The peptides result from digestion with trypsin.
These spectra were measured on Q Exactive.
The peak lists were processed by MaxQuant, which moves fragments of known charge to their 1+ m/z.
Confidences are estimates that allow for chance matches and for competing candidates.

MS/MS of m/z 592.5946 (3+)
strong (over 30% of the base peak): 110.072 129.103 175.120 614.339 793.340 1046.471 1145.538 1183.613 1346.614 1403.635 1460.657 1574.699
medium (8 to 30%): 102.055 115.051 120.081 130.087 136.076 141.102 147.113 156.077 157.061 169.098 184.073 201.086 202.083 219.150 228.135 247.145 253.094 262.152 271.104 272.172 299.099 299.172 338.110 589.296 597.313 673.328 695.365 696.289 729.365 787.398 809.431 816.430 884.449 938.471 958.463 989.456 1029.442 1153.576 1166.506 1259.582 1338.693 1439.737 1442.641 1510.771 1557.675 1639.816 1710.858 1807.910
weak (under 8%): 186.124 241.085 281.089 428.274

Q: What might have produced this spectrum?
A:
1) GGSNGGSNVGMEDGERPR, high, 99%

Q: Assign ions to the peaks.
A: 102.055 [imm. E], 115.051 [b2+], 175.120 [y1+], 184.073 [b3-H2O+], 202.083 [b3+], 272.172 [y2+], 299.099 [b4-NH3+], 428.274 [y3+], 597.313 [y5-NH3+], 614.339 [y5+], 729.365 [y6+], 989.456 [y8+], 1029.442 [y9-NH3+], 1046.471 [y9+], 1145.538 [y10+], 1259.582 [y11+], 1346.614 [y12+], 1403.635 [y13+], 1442.641 [y14-H2O+], 1460.657 [y14+], 1557.675 [y15-NH3+], 1574.699 [y15+]

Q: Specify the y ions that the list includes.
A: y1, y2, y3, y5, y6, y8, y9, y10, y11, y12, y13, y14 and y15.